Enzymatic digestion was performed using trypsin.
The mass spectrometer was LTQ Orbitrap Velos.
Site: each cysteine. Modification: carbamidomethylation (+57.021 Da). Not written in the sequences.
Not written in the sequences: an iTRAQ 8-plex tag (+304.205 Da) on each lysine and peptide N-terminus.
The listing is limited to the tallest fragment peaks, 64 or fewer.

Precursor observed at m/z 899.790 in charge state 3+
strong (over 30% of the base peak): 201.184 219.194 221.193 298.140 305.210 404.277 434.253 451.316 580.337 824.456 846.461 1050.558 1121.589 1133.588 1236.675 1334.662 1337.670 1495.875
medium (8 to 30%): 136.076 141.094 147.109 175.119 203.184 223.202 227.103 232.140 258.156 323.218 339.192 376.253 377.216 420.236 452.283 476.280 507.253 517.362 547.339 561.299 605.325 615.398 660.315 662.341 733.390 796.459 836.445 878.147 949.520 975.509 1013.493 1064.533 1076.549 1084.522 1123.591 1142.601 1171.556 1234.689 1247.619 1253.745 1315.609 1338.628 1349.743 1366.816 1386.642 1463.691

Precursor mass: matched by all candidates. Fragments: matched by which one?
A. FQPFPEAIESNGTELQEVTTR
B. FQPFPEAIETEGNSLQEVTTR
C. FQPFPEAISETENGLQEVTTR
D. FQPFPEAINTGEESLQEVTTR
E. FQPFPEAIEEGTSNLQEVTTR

A, namely FQPFPEAIESNGTELQEVTTR.

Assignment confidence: 99%
Fragment assignments:
mz,ion
175.12,y1
258.16,y2-H2O
298.14,internal PEA
305.21,whole tag
377.22,y3
452.28,b1
476.28,y4
580.34,b2
605.33,y5
733.39,y6
824.46,b4
846.46,y7
975.51,y8
1050.56,b6
1076.55,y9
1121.59,b7
1133.59,y10
1234.69,b8
1247.62,y11
1334.66,y12
1463.69,y13